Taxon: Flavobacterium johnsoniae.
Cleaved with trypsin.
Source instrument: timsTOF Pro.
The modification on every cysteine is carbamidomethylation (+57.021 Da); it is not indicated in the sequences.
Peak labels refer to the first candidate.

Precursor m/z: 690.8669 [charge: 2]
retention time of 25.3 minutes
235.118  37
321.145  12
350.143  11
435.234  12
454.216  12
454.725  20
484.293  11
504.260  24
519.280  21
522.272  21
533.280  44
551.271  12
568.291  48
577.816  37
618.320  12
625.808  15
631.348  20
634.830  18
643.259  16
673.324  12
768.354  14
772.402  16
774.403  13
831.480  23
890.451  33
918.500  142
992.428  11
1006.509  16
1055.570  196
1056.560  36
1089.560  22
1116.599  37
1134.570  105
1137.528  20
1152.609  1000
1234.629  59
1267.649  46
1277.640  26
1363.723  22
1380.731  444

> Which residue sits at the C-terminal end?
Lysine, written K.

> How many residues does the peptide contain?
Residues: 12.

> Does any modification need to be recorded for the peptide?
No, none.

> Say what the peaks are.
y4+ = 484.293; y5+ = 631.348; y7+ = 831.480; y8+ = 918.500; y9+ = 1055.570; y10+ = 1152.609; y11+ = 1267.649; b10++ = 568.291; b11+ = 1234.629; y9-H2O++ = 519.280; y11-NH3++ = 625.808; precursor+ = 1380.731; internal PH = 235.118; internal PHSSI = 522.272

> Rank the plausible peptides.
LDPHSSIFTHVK
Reliability: 0.99

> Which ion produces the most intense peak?
What appears at m/z 1152.609 is y10+, namely the last 10 residues (PHSSIFTHVK), charge 1+.

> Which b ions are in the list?
b10 and b11.

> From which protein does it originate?
Pyridine nucleotide-disulfide oxidoreductase (BKM63_06540, A0A1J7BV09), residues 180 to 191; it is shared, with other genes numbering 1.